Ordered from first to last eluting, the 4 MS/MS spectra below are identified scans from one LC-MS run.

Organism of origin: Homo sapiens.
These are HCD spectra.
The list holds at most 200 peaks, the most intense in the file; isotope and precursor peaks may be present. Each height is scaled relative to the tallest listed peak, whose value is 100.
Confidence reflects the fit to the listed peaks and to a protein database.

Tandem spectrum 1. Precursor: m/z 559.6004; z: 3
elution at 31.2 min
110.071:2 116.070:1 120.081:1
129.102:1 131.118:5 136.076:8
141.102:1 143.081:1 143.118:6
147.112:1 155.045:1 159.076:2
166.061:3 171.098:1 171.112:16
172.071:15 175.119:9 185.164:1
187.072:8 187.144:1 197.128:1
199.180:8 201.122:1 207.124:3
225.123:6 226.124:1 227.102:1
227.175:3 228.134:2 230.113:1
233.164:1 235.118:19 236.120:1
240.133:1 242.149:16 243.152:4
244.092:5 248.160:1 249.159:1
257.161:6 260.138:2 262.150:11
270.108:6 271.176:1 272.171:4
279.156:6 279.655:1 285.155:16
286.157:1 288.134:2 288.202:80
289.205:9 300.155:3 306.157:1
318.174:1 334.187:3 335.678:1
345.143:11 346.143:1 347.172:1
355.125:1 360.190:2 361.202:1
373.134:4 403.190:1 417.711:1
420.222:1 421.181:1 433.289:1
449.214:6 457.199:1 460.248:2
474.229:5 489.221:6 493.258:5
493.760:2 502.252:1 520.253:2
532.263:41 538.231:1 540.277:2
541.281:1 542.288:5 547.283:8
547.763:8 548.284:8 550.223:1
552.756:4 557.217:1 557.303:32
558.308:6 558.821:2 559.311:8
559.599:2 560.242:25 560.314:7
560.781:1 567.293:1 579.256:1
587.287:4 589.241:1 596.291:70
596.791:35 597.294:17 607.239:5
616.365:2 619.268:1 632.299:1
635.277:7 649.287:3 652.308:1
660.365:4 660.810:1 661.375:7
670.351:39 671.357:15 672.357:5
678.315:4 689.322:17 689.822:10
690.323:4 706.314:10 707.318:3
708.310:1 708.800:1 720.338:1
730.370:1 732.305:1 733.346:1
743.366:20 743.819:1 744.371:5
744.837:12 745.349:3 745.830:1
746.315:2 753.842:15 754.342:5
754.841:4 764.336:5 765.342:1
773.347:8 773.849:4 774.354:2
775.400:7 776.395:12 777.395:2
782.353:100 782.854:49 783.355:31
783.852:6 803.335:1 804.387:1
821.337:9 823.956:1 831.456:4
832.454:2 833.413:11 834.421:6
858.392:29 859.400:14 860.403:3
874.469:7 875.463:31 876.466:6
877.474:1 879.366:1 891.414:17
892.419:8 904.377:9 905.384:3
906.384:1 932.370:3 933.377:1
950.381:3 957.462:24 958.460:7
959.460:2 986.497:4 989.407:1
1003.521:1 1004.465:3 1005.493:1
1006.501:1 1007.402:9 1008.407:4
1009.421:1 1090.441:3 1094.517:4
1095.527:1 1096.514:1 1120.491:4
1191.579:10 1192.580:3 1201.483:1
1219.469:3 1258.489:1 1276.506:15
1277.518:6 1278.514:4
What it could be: {"IGEGEPHVDGEPGDLR": "confident, 99%"}
Fragment ions:
| m/z | ion |
|---|---|
| 110.071 | imm H |
| 143.118 | a(2) |
| 159.076 | int GE-CO |
| 171.112 | b(2) |
| 175.119 | y(1) |
| 187.072 | int GE |
| 207.124 | int PH-CO |
| 227.102 | int EP |
| 235.118 | int PH |
| 236.120 | int PH iso1 |
| 244.092 | int GEG |
| 270.108 | int PGD |
| 271.176 | y(2)-NH3 |
| 279.156 | y(5)^2 |
| 279.655 | y(5)^2 iso1 |
| 288.202 | y(2) |
| 289.205 | y(2) iso1 |
| 300.155 | b(3) |
| 334.187 | int PHV |
| 373.134 | int GEGE |
| 421.181 | int GEPH |
| 449.214 | int PHVD |
| 460.248 | y(4) |
| 540.277 | y(5)-NH3 |
| 547.763 | y(10)^2 |
| 557.303 | y(5) |
| 558.308 | y(5) iso1 |
| 559.599 | prec^3 |
| 587.287 | y(11)-H2O^2 |
| 596.291 | y(11)^2 |
| 596.791 | y(11)^2 iso1 |
| 597.294 | y(11)^2 iso2 |
| 635.277 | int PHVDGE |
| 660.810 | y(12)^2 |
| 689.322 | y(13)^2 |
| 689.822 | y(13)^2 iso1 |
| 690.323 | y(13)^2 iso2 |
| 743.366 | y(7) |
| 744.371 | y(7) iso1 |
| 744.837 | y(14)-H2O^2 |
| 753.842 | y(14)^2 |
| 754.342 | y(14)^2 iso1 |
| 754.841 | y(14)^2 iso2 |
| 773.347 | y(15)-H2O^2 |
| 773.849 | y(15)-H2O^2 iso1 |
| 774.354 | y(15)-H2O^2 iso2 |
| 782.353 | y(15)^2 |
| 782.854 | y(15)^2 iso1 |
| 783.355 | y(15)^2 iso2 |
| 783.852 | y(15)^2 iso3 |
| 858.392 | y(8) |
| 859.400 | y(8) iso1 |
| 860.403 | y(8) iso2 |
| 957.462 | y(9) |
| 958.460 | y(9) iso1 |
| 959.460 | y(9) iso2 |
| 1094.517 | y(10) |
| 1095.527 | y(10) iso1 |
| 1120.491 | b(11) |
| 1191.579 | y(11) |
| 1192.580 | y(11) iso1 |

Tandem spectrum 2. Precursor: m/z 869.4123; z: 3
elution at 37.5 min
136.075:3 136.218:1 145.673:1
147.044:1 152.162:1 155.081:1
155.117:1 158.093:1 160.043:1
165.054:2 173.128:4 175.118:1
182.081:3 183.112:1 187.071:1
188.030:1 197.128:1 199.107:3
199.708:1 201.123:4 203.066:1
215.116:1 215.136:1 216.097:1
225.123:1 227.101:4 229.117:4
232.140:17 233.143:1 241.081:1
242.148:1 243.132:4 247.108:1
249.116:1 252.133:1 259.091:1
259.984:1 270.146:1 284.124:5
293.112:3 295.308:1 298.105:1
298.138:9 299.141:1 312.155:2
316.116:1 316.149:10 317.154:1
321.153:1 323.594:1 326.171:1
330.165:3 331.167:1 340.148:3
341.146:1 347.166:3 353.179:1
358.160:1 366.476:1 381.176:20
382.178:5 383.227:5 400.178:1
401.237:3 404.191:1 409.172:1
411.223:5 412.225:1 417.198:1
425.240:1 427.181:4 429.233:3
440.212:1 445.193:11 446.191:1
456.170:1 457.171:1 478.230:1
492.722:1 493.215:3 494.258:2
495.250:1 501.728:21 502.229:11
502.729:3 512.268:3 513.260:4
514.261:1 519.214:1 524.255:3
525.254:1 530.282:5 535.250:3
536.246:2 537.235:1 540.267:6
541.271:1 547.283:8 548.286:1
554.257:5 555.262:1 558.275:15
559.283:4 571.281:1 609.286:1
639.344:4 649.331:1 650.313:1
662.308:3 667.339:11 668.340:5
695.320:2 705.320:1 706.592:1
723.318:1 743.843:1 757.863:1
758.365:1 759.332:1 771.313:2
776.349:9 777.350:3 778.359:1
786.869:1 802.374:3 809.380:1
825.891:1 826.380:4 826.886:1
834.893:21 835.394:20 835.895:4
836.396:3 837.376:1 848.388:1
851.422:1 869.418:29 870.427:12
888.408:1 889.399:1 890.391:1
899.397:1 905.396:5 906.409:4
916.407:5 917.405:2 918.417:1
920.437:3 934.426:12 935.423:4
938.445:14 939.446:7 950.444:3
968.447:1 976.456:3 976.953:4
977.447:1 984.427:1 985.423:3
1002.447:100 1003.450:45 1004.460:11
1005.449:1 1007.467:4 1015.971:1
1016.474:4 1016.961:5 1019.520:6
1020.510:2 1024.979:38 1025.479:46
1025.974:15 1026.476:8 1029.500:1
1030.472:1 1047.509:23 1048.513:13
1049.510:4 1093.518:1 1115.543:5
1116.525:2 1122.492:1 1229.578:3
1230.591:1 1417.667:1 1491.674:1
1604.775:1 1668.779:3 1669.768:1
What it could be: {"LDSLEPPGEPGPSTNIPENDTVDGR": "confident, 99%"}
Fragment ions:
| m/z | ion |
|---|---|
| 155.081 | int PG |
| 158.093 | y(1)-NH3 |
| 175.118 | y(1) |
| 187.071 | int GE |
| 199.107 | int EP-CO |
| 201.123 | a(2) |
| 203.066 | int DS |
| 215.116 | y(2)-NH3 |
| 216.097 | int TN |
| 225.123 | int LE-H2O |
| 227.101 | int EP |
| 229.117 | b(2) |
| 232.140 | y(2) |
| 233.143 | y(2) iso1 |
| 243.132 | int LE |
| 252.133 | int PPG |
| 284.124 | int PGE |
| 298.138 | b(3)-H2O |
| 299.141 | b(3)-H2O iso1 |
| 312.155 | int SLE-H2O |
| 316.149 | b(3) |
| 317.154 | b(3) iso1 |
| 330.165 | int SLE |
| 331.167 | int SLE iso1 |
| 341.146 | int PEN |
| 347.166 | y(3) |
| 381.176 | int EPPG |
| 382.178 | int EPPG iso1 |
| 401.237 | a(4) |
| 411.223 | b(4)-H2O |
| 412.225 | b(4)-H2O iso1 |
| 429.233 | b(4) |
| 440.212 | int PGPST |
| 445.193 | int DSLE |
| 456.170 | int PEND |
| 457.171 | int PEND iso1 |
| 478.230 | int PPGEP |
| 492.722 | y(9)-H2O^2 |
| 493.215 | y(9)-NH3^2 |
| 501.728 | y(9)^2 |
| 502.229 | y(9)^2 iso1 |
| 502.729 | y(9)^2 iso2 |
| 530.282 | a(5) |
| 535.250 | int PPGEPG |
| 540.267 | b(5)-H2O |
| 541.271 | b(5)-H2O iso1 |
| 547.283 | y(5) |
| 548.286 | y(5) iso1 |
| 554.257 | int PGPSTN |
| 555.262 | int PGPSTN iso1 |
| 558.275 | b(5) |
| 559.283 | b(5) iso1 |
| 662.308 | y(6) |
| 757.863 | y(14)^2 |
| 758.365 | y(14)^2 iso1 |
| 759.332 | y(7)-NH3 |
| 776.349 | y(7) |
| 777.350 | y(7) iso1 |
| 778.359 | y(7) iso2 |
| 825.891 | y(16)-H2O^2 |
| 826.380 | y(16)-NH3^2 |
| 826.886 | y(16)-NH3^2 iso1 |
| 834.893 | y(16)^2 |
| 835.394 | y(16)^2 iso1 |
| 835.895 | y(16)^2 iso2 |
| 836.396 | y(16)^2 iso3 |
| 905.396 | y(8) |
| 920.437 | b(9)-H2O |
| 938.445 | b(9) |
| 939.446 | b(9) iso1 |
| 976.456 | y(19)^2 |
| 976.953 | y(19)^2 iso1 |
| 977.447 | y(19)^2 iso2 |
| 984.427 | y(9)-H2O |
| 985.423 | y(9)-NH3 |
| 1002.447 | y(9) |
| 1003.450 | y(9) iso1 |
| 1004.460 | y(9) iso2 |
| 1015.971 | y(20)-H2O^2 |
| 1016.474 | y(20)-NH3^2 |
| 1024.979 | y(20)^2 |
| 1025.479 | y(20)^2 iso1 |
| 1025.974 | y(20)^2 iso2 |
| 1026.476 | y(20)^2 iso3 |
| 1229.578 | y(11) |
| 1230.591 | y(11) iso1 |
| 1604.775 | b(16) |
| 1668.779 | y(16) |
| 1669.768 | y(16) iso1 |

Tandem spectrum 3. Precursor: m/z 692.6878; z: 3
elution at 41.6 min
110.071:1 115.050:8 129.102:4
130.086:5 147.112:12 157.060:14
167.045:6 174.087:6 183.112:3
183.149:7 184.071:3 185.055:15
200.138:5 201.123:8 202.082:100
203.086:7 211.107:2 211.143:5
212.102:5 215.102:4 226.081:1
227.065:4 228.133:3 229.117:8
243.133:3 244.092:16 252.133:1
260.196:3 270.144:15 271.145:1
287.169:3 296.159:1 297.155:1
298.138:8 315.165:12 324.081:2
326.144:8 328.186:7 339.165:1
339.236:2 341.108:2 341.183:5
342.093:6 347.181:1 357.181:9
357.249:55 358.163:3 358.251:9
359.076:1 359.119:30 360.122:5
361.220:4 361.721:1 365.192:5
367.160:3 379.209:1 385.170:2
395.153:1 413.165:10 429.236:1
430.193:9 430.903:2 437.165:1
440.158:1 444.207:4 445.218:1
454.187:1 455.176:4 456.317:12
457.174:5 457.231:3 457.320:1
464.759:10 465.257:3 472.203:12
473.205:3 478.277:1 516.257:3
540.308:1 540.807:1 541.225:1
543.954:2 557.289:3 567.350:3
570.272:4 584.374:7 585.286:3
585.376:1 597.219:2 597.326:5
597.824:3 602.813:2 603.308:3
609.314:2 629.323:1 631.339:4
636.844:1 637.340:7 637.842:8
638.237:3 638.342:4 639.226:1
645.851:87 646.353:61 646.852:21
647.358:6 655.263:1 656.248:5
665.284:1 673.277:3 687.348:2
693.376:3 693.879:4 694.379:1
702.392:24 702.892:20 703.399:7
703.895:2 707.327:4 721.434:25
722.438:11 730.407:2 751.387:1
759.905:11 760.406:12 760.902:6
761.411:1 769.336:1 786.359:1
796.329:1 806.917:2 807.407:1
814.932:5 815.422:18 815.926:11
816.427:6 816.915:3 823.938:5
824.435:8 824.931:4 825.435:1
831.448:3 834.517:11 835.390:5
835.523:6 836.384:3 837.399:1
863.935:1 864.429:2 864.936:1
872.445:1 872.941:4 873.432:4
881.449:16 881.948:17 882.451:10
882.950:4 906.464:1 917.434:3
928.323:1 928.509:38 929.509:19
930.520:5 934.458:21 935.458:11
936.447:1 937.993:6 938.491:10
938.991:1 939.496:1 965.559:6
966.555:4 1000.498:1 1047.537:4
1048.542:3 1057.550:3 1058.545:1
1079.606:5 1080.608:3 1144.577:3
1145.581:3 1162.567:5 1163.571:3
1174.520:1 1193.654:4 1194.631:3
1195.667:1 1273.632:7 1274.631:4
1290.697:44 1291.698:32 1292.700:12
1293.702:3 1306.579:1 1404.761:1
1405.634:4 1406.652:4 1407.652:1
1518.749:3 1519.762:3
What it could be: {"SNLDQDLPNNMIHQVPIK": "confident, 99%"}
Fragment ions:
| m/z | ion |
|---|---|
| 110.071 | imm H |
| 129.102 | y(1)-H2O |
| 130.086 | y(1)-NH3 |
| 147.112 | y(1) |
| 174.087 | a(2) |
| 183.149 | int LP-CO |
| 184.071 | b(2)-H2O |
| 185.055 | b(2)-NH3 |
| 200.138 | int NL-CO |
| 201.123 | int LD-CO |
| 202.082 | b(2) |
| 203.086 | b(2) iso1 |
| 211.143 | int LP |
| 212.102 | int PN |
| 228.133 | int NL |
| 229.117 | int LD |
| 244.092 | int DQ |
| 260.196 | y(2) |
| 287.169 | a(3) |
| 297.155 | b(3)-H2O |
| 298.138 | b(3)-NH3 |
| 315.165 | b(3) |
| 326.144 | int PNN |
| 339.236 | y(3)-H2O |
| 357.249 | y(3) |
| 358.251 | y(3) iso1 |
| 359.119 | int DQD |
| 360.122 | int DQD iso1 |
| 361.220 | y(6)^2 |
| 361.721 | y(6)^2 iso1 |
| 365.192 | int HQV |
| 379.209 | int IHQ |
| 413.165 | b(4)-NH3 |
| 430.193 | b(4) |
| 456.317 | y(4) |
| 457.320 | y(4) iso1 |
| 472.203 | int LDQD |
| 473.205 | int LDQD iso1 |
| 478.277 | int IHQV |
| 540.308 | y(9)^2 |
| 540.807 | y(9)^2 iso1 |
| 541.225 | b(5)-NH3 |
| 567.350 | y(5)-NH3 |
| 570.272 | int PNNMI |
| 584.374 | y(5) |
| 585.376 | y(5) iso1 |
| 597.326 | y(10)^2 |
| 597.824 | y(10)^2 iso1 |
| 637.340 | y(11)-NH3^2 |
| 637.842 | y(11)-NH3^2 iso1 |
| 638.342 | y(11)-NH3^2 iso2 |
| 645.851 | y(11)^2 |
| 646.353 | y(11)^2 iso1 |
| 646.852 | y(11)^2 iso2 |
| 647.358 | y(11)^2 iso3 |
| 655.263 | b(6)-H2O |
| 656.248 | b(6)-NH3 |
| 673.277 | b(6) |
| 702.392 | y(12)^2 |
| 702.892 | y(12)^2 iso1 |
| 703.399 | y(12)^2 iso2 |
| 703.895 | y(12)^2 iso3 |
| 707.327 | int PNNMIH |
| 721.434 | y(6) |
| 722.438 | y(6) iso1 |
| 751.387 | y(13)-NH3^2 |
| 759.905 | y(13)^2 |
| 760.406 | y(13)^2 iso1 |
| 760.902 | y(13)^2 iso2 |
| 761.411 | y(13)^2 iso3 |
| 769.336 | b(7)-NH3 |
| 786.359 | b(7) |
| 814.932 | y(14)-H2O^2 |
| 815.422 | y(14)-NH3^2 |
| 815.926 | y(14)-NH3^2 iso1 |
| 816.427 | y(14)-NH3^2 iso2 |
| 823.938 | y(14)^2 |
| 824.435 | y(14)^2 iso1 |
| 824.931 | y(14)^2 iso2 |
| 825.435 | y(14)^2 iso3 |
| 834.517 | y(7) |
| 835.523 | y(7) iso1 |
| 872.445 | y(15)-H2O^2 |
| 872.941 | y(15)-NH3^2 |
| 881.449 | y(15)^2 |
| 881.948 | y(15)^2 iso1 |
| 882.451 | y(15)^2 iso2 |
| 882.950 | y(15)^2 iso3 |
| 937.993 | y(16)^2 |
| 938.491 | y(16)^2 iso1 |
| 938.991 | y(16)^2 iso2 |
| 939.496 | y(16)^2 iso3 |
| 965.559 | y(8) |
| 966.555 | y(8) iso1 |
| 1079.606 | y(9) |
| 1080.608 | y(9) iso1 |
| 1290.697 | y(11) |
| 1291.698 | y(11) iso1 |
| 1292.700 | y(11) iso2 |
| 1293.702 | y(11) iso3 |
Another precursor seems to contribute: VDLEPTVIDEVR, 2+, precursor 692.87. Ions: b(2) 215.102, b(3) 328.186, b(4) 457.231, y(5) 631.339, y(6) 730.407, y(8) 928.509, y(9) 1057.550

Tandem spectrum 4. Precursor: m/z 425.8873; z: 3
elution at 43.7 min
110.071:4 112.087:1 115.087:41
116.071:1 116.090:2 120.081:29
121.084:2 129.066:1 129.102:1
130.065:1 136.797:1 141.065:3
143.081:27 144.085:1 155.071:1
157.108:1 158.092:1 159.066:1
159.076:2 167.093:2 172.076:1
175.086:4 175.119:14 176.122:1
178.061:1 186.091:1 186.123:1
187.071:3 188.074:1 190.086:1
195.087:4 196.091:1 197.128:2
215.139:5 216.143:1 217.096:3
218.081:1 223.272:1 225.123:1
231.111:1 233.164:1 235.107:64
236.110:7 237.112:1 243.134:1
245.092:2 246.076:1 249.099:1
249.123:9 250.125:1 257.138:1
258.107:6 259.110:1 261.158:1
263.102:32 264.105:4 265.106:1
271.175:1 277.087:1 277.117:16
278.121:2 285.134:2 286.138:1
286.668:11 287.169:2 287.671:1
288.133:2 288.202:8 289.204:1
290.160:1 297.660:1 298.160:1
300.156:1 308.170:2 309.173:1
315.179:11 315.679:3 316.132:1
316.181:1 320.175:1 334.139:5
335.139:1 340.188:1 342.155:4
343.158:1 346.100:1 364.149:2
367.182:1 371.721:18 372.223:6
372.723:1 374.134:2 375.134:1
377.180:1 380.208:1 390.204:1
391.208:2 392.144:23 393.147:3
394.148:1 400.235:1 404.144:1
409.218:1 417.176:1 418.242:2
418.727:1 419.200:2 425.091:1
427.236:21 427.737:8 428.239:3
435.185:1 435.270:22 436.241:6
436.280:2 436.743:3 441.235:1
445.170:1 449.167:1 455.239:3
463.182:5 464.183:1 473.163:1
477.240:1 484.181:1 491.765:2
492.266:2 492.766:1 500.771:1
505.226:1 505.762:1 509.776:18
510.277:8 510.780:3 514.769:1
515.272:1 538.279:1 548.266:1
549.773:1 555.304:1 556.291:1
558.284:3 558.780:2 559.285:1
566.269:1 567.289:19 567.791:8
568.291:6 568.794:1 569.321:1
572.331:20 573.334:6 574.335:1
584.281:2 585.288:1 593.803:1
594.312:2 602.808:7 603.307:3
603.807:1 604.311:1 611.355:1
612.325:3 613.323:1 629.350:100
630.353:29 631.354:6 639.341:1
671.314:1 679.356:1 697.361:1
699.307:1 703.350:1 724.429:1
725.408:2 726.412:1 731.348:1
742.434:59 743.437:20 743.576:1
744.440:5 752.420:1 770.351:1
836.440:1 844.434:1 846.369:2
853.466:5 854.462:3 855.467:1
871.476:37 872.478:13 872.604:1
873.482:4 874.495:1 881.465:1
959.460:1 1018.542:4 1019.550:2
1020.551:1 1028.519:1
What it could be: {"AADFEIGHFLR": "confident, 99%"}
Fragment ions:
| m/z | ion |
|---|---|
| 110.071 | imm H |
| 112.087 | imm R-NH3 |
| 115.087 | a(2) |
| 116.090 | a(2) iso1 |
| 120.081 | imm F |
| 121.084 | imm F iso1 |
| 143.081 | b(2) |
| 144.085 | b(2) iso1 |
| 157.108 | y(1)-H2O |
| 158.092 | y(1)-NH3 |
| 159.076 | int AD-CO |
| 167.093 | int GH-CO |
| 175.119 | y(1) |
| 176.122 | y(1) iso1 |
| 187.071 | int AD |
| 188.074 | int AD iso1 |
| 195.087 | int GH |
| 196.091 | int GH iso1 |
| 215.139 | int EI-CO |
| 216.143 | int EI-CO iso1 |
| 225.123 | int EI-H2O |
| 233.164 | int FL-CO |
| 235.107 | int DF-CO |
| 236.110 | int DF-CO iso1 |
| 237.112 | int DF-CO iso2 |
| 243.134 | int EI |
| 249.123 | int FE-CO |
| 250.125 | int FE-CO iso1 |
| 257.138 | int HF-CO |
| 258.107 | b(3) |
| 259.110 | b(3) iso1 |
| 261.158 | int FL |
| 263.102 | int DF |
| 264.105 | int DF iso1 |
| 271.175 | y(2)-NH3 |
| 277.117 | int FE |
| 278.121 | int FE iso1 |
| 285.134 | int HF |
| 286.138 | int HF iso1 |
| 286.668 | y(4)^2 |
| 287.169 | y(4)^2 iso1 |
| 287.671 | y(4)^2 iso2 |
| 288.202 | y(2) |
| 289.204 | y(2) iso1 |
| 300.156 | int EIG |
| 308.170 | int IGH |
| 309.173 | int IGH iso1 |
| 315.179 | y(5)^2 |
| 315.679 | y(5)^2 iso1 |
| 316.181 | y(5)^2 iso2 |
| 334.139 | int ADF |
| 335.139 | int ADF iso1 |
| 340.188 | y(8)^3 |
| 342.155 | int GHF |
| 343.158 | int GHF iso1 |
| 371.721 | y(6)^2 |
| 372.223 | y(6)^2 iso1 |
| 372.723 | y(6)^2 iso2 |
| 374.134 | int DFE-H2O |
| 375.134 | int DFE-H2O iso1 |
| 390.204 | int FEI |
| 392.144 | int DFE |
| 393.147 | int DFE iso1 |
| 394.148 | int DFE iso2 |
| 418.242 | y(3)-NH3 |
| 435.270 | y(3) |
| 436.241 | y(7)^2 |
| 436.743 | y(7)^2 iso1 |
| 455.239 | int IGHF |
| 463.182 | int ADFE |
| 464.183 | int ADFE iso1 |
| 500.771 | y(8)-H2O^2 |
| 505.226 | int DFEI |
| 509.776 | y(8)^2 |
| 510.277 | y(8)^2 iso1 |
| 510.780 | y(8)^2 iso2 |
| 555.304 | y(4)-NH3 |
| 558.284 | y(9)-H2O^2 |
| 558.780 | y(9)-H2O^2 iso1 |
| 559.285 | y(9)-H2O^2 iso2 |
| 567.289 | y(9)^2 |
| 567.791 | y(9)^2 iso1 |
| 568.291 | y(9)^2 iso2 |
| 568.794 | y(9)^2 iso3 |
| 572.331 | y(4) |
| 573.334 | y(4) iso1 |
| 574.335 | y(4) iso2 |
| 593.803 | y(10)-H2O^2 |
| 602.808 | y(10)^2 |
| 603.307 | y(10)^2 iso1 |
| 603.807 | y(10)^2 iso2 |
| 604.311 | y(10)^2 iso3 |
| 612.325 | y(5)-NH3 |
| 613.323 | y(5)-NH3 iso1 |
| 629.350 | y(5) |
| 630.353 | y(5) iso1 |
| 631.354 | y(5) iso2 |
| 725.408 | y(6)-NH3 |
| 726.412 | y(6)-NH3 iso1 |
| 742.434 | y(6) |
| 743.437 | y(6) iso1 |
| 744.440 | y(6) iso2 |
| 853.466 | y(7)-H2O |
| 854.462 | y(7)-H2O iso1 |
| 855.467 | y(7)-H2O iso2 |
| 871.476 | y(7) |
| 872.478 | y(7) iso1 |
| 873.482 | y(7) iso2 |
| 1018.542 | y(8) |
| 1019.550 | y(8) iso1 |
| 1020.551 | y(8) iso2 |